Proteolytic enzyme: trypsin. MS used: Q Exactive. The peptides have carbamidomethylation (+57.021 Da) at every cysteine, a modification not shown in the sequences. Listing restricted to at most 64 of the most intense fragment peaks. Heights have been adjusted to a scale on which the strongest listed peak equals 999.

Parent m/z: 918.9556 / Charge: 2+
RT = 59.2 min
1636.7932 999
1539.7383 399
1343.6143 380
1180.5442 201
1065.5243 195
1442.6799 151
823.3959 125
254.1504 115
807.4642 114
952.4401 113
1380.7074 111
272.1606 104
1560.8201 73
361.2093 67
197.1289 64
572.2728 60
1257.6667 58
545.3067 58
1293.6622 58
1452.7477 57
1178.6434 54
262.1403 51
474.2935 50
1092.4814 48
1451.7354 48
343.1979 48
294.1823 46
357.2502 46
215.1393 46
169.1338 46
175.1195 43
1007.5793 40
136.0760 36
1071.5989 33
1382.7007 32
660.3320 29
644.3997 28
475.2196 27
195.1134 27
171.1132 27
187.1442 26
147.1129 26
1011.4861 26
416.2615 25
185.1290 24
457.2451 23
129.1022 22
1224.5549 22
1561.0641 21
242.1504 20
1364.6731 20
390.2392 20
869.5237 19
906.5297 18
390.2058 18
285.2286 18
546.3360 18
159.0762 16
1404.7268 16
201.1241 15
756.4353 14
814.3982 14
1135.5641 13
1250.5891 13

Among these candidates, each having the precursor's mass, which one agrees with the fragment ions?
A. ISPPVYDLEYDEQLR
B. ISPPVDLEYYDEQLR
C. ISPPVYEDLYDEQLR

Option: A; peptide: ISPPVYDLEYDEQLR. Matched b and y ions by option: 13 for A, 10 for B and 11 for C.

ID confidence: 0.99
Marked peaks: y_13 1636.7932, y_12 1539.7383, y_10 1343.6143, y_9 1180.5442, y_8 1065.5243, y_11 1442.6799, y_6 823.3959, y_7 952.4401, internal PV 197.1289, internal PPVYD 572.2728, y_4 545.3067, internal PPV 294.1823, internal PV-CO 169.1338, y_1 175.1195, Y immonium 136.0760, y_5 660.3320, internal PVYD 475.2196, internal PP 195.1134, y_3 416.2615, internal PPVY 457.2451, internal QL 242.1504, b_2 201.1241
Likely also present: ITGLASDGNTVYVAIVDK [z=2] - y_1 147.1129, b_2 215.1393, y_2 262.1403, b_3 272.1606, y_3 361.2093, y_4 474.2935, y_6 644.3997, y_7 807.4642, y_8 906.5297, y_9 1007.5793, y_11 1178.6434, y_13 1380.7074, y_14 1451.7354